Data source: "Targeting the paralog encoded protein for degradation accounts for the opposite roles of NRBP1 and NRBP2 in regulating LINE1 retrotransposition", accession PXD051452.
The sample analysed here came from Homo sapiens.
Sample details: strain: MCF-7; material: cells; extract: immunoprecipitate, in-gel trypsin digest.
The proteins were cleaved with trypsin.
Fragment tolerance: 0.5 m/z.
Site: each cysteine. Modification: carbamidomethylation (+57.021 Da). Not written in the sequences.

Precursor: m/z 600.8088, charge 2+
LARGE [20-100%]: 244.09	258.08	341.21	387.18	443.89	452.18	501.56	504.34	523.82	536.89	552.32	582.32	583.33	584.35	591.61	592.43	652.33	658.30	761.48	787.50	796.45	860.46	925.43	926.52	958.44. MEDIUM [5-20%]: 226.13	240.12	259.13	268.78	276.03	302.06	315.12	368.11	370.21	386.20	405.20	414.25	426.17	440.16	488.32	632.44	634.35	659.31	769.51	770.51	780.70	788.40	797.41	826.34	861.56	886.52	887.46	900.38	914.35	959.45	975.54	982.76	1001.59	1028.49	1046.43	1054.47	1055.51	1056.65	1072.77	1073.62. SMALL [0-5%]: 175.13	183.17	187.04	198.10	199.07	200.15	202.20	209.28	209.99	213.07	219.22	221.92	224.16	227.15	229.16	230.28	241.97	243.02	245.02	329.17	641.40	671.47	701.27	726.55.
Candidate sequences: unassigned